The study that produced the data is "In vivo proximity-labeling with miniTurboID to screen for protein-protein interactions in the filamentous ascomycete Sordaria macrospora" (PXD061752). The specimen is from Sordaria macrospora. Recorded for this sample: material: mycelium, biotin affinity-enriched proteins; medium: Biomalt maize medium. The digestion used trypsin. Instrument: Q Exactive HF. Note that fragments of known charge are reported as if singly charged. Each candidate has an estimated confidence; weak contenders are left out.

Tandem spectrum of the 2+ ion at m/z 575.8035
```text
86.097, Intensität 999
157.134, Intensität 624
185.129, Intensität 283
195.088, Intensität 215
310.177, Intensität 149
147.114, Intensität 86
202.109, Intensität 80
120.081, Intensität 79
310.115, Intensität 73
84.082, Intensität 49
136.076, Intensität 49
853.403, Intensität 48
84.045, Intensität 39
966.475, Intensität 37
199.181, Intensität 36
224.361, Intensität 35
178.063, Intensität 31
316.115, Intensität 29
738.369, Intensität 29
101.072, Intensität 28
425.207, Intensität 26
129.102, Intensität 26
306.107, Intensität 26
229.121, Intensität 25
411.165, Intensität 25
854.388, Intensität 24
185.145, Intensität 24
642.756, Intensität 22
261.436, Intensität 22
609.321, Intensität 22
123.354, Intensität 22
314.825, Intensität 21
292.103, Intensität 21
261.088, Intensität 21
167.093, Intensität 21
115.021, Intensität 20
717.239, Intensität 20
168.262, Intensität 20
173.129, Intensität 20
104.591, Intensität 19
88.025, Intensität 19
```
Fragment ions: 84.05 (imm E-H2O) | 84.08 (imm K-NH3) | 86.10 (imm L/I) | 129.10 (y1-H2O) | 136.08 (imm Y) | 147.11 (y1) | 157.13 (a2) | 185.13 (b2) | 229.12 (int LD) | 310.18 (y2) | 316.12 (int DEA) | 425.21 (y3) | 609.32 (y5) | 738.37 (y6) | 853.40 (y7) | 966.48 (y8)
Possible sequences:
- ALLDEALDYK (0.99)
Modified residues: none
Formula: C52H83N11O18
Backbone bonds with an ion: 7 of 9
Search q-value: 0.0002
Species: Sordaria macrospora
Precursor neutral mass: 1149.592 Da
Residues whose order the peaks leave open: A1-L2, A6-L7